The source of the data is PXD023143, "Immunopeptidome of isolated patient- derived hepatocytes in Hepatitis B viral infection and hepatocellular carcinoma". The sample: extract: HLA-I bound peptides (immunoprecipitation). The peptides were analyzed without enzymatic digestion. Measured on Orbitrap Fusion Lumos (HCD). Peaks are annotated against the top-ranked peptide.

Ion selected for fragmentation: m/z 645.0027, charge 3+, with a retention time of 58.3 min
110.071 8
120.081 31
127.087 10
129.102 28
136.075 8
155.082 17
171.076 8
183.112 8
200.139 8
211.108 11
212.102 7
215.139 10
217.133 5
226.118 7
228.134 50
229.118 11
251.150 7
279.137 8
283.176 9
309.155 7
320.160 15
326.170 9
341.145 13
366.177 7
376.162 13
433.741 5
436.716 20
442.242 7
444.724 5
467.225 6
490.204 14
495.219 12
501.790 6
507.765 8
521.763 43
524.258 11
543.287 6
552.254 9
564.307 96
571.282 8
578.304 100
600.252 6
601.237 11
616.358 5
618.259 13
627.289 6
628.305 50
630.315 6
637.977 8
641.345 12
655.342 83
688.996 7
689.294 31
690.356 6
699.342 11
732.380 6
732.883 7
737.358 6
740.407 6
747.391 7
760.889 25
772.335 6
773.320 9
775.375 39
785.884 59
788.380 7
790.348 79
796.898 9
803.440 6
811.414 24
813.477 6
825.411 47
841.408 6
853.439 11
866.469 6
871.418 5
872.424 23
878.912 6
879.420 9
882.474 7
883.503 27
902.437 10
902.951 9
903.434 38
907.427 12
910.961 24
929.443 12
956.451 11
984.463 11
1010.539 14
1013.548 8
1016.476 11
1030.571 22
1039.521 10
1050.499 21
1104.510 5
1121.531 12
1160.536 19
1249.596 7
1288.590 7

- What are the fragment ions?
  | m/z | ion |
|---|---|
| 376.162 | y3 +HGY |
| 490.204 | y4 +N |
| 618.259 | y5 +Q |
| 689.294 | y6 +A |
| 790.348 | y7 +T |
| 903.434 | y8 +I |
| 1050.499 | y9 +F |
| 1121.531 | y10 +A |
| 1249.596 | y11 +Q |
| 796.898 | y14^2 +TNK |
| 853.439 | y15^2 +I |
| 228.134 | b2 +LN |
| 883.503 | b8 |
| 1030.571 | b9 +F |
| 601.237 | y5-NH3 |
| 772.335 | y7-H2O |
| 773.320 | y7-NH3 |
| 1104.510 | y10-NH3 |
| 737.358 | y13-H2O^2 |
| 788.380 | y14-NH3^2 |
| 211.108 | b2-NH3 |
| 866.469 | b8-NH3 |
| 433.741 | b8-NH3^2 |
| 1013.548 | b9-NH3 |
| 200.139 | a2 |
| 442.242 | internal-NKQA |
| 110.071 | immonium H |
| 120.081 | immonium F |
| 136.075 | immonium Y |

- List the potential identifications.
  LNITNKQAFITAQNHGY [almost certain, 99%]

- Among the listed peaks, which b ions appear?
  b2, b8 and b9.

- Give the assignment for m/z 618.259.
  The peak at m/z 618.259 comes from y5, that is, the last 5 residues (QNHGY), charge 1+.

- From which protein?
  Carbamoyl-phosphate synthase [ammonia], mitochondrial (CPS1, P31327), residues 323 to 339.